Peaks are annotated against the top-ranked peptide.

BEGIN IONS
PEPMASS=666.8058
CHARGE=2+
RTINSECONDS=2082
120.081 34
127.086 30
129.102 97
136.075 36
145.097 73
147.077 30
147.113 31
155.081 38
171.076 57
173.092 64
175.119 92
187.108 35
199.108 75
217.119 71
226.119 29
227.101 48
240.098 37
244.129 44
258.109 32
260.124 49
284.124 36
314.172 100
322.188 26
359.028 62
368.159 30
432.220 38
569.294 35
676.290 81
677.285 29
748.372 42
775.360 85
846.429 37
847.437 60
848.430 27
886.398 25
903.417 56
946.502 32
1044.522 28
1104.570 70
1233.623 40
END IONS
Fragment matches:
- 145.10: a2
- 155.08: b2-18
- 173.09: b2
- 175.12: y1
- 258.11: DAA internal
- 284.12: b3-18
- 432.22: y4
- 676.29: y6
- 775.36: y7
- 886.40: y8-17
- 903.42: y8
Peptide call: TAEQQVEDAADR - 99%
Chemical formula: C52H85N17O24
Calculated mass: 1331.5953 Da
Precursor error: +1.3 ppm
Explained intensity: 32%
Bonds covered: 6 of 11
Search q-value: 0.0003
Precursor neutral mass: 1331.597 Da
Order not fixed by the main ion series: T1-A2, E3-Q4, E7-D8, A9-D11

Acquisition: The origin of the sample is Sporothrix sp. Digestion: trypsin. Instrument: Orbitrap Exploris 480, HCD.